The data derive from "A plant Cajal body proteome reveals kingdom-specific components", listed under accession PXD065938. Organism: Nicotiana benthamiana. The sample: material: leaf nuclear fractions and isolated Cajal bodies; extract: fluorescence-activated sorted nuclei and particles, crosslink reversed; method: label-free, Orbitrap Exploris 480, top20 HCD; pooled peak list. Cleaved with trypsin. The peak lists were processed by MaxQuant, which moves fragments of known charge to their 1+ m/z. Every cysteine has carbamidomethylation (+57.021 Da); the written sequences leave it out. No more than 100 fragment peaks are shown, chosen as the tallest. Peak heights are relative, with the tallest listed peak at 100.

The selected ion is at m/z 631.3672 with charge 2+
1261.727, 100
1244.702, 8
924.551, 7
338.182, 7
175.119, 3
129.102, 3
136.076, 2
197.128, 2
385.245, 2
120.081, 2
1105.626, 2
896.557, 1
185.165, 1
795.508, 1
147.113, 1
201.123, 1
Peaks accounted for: Y immonium (136.08), y1 (175.12), y2 (338.18), b7 (795.51), a8 (896.56), b8 (924.55), y9 (1105.63), parent (1261.73)
Proposed peptide: RLEVALIEYR
Reliability: 0.90
Mods: none; Molecular formula: C57H96N16O16; Calculated monoisotopic mass: 1260.7190 Da; Share of listed intensity explained: 87%; Bonds covered: 4 of 9; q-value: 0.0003; Observed mass: 1260.720 Da